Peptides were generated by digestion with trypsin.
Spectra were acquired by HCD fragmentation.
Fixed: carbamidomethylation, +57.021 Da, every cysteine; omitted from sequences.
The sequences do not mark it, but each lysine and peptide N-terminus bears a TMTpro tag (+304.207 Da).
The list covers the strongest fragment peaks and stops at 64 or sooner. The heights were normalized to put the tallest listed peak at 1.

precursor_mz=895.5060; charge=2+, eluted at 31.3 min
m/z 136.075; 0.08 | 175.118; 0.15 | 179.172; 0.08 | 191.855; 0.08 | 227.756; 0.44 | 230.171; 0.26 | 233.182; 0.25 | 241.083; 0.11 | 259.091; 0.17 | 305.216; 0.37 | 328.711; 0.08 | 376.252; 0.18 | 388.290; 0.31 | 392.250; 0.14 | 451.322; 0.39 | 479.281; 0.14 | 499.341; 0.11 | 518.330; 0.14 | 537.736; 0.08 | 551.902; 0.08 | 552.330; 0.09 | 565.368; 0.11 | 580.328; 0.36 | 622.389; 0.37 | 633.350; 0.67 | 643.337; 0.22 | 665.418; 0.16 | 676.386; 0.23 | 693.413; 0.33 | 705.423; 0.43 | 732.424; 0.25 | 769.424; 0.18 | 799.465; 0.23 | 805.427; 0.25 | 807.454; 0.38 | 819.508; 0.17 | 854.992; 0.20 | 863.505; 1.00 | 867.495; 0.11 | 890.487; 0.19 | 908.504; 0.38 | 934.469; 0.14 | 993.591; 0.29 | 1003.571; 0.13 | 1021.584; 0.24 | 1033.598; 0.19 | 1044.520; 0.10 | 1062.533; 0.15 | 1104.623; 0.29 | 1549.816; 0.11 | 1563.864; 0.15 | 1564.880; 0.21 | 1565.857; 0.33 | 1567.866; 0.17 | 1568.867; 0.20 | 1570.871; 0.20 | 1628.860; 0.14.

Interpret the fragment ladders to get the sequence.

Neutral precursor mass: 1788.997 Da, from m/z 895.5060 at charge 2+.

y ions: C-terminus first, starting mass water plus a proton (19.018):
y1 451.322: +432.304 = K(+304.21)
y2 565.368: +114.046 = N
y3 622.389: +57.021 = G
y4 769.424: +147.035 = M(+15.99)
Whole peptide (MH+) minus the last y ion: 1020.58 = a gap, left open

Stepping through the b ions from the N-terminus, beginning from a proton (1.007):
b1 392.250: +391.243 = S with the terminal +304.21
b2 479.281: +87.031 = S
b3 580.328: +101.047 = T
b4 693.413: +113.085 = L/I
b5 807.454: +114.041 = N
b6 908.504: +101.050 = T
b7 1021.584: +113.080 = L/I

Peptide: SSTINTIM(ox)GNK | calculated mass: 1788.990 Da. These steps cannot tell L from I.

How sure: 99%
Ion assignments: y1 at 451.32; y2 at 565.37; y3 at 622.39; y4 at 769.42; b1 at 392.25; b2 at 479.28; b3 at 580.33; b4 at 693.41; b5 at 807.45; b6 at 908.50; b7 at 1021.58; y4-CH4SO at 705.42; y7-CH4SO at 1033.60; b6-H2O at 890.49; b7-H2O at 1003.57; b8-CH4SO at 1104.62; a3 at 552.33; a4 at 665.42; a7 at 993.59; precursor-CH4SO^2 at 863.51; tag ion at 305.22